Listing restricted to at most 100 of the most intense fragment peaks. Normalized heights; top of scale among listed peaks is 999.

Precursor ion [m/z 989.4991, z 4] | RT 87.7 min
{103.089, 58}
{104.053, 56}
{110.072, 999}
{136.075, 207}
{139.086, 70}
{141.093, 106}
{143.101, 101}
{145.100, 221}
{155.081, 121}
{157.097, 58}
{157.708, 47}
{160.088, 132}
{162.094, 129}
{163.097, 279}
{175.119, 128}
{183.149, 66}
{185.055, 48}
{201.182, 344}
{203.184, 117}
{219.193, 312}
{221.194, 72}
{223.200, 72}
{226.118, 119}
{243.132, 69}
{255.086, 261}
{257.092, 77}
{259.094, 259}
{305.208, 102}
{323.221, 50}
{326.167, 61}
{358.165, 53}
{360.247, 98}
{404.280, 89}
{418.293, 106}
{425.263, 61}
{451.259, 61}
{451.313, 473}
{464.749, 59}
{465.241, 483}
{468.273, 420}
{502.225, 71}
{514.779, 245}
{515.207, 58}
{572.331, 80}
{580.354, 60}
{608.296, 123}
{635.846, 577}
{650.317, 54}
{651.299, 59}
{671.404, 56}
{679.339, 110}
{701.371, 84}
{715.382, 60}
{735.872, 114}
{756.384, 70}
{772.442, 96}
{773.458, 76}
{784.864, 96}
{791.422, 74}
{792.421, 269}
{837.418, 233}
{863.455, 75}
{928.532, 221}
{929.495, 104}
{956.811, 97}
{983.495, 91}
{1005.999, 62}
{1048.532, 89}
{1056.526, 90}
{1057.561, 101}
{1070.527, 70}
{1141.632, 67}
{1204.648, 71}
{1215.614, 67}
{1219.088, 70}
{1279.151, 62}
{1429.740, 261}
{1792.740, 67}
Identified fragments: imm M = 104.05, imm H = 110.07, int PG = 155.08, int GV = 157.10, y1 = 175.12, int PGA = 226.12, int LE = 243.13, y3 = 425.26, b6^2 = 465.24, int PGAFE = 502.23, b7^2 = 514.78, y4 = 572.33, b3 = 608.30, b9^2 = 635.85, y5 = 671.40, b4 = 679.34, b10^2 = 701.37, y13^2 = 715.38, b11-H2O^2 = 735.87, y6 = 772.44, b5 = 792.42, b13^2 = 837.42, y8 = 928.53, b6 = 929.50, y9 = 1057.56, b8 = 1141.63, y10 = 1204.65, y13 = 1429.74
Peptide call: [+304.2054]-GMN[+0.9840]ALHVLEMSANPLDNNGIEPGAFEGVTVFHIR (confidence 0.95)
Mods: an iTRAQ 8-plex tag on the N-terminus and deamidation on N3
Chemical formula: C167[13C]7H272N47[15N]O53S2
Explained intensity: 46%
Cleavages seen: 18 of 33
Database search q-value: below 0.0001
Protein's organism: Homo sapiens
Stretches of unproven order: G1-N3, S11-N13, P14-E21, P22-A24, G27-V28, H32-I33

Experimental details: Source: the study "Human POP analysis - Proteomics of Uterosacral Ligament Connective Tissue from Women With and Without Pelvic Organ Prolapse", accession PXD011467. Taxon: Homo sapiens. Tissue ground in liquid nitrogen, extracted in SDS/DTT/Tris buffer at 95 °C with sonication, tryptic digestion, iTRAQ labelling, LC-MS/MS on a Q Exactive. The sample: material: uterosacral ligament connective tissue. The peptides result from digestion with trypsin. Instrument of acquisition: Q Exactive.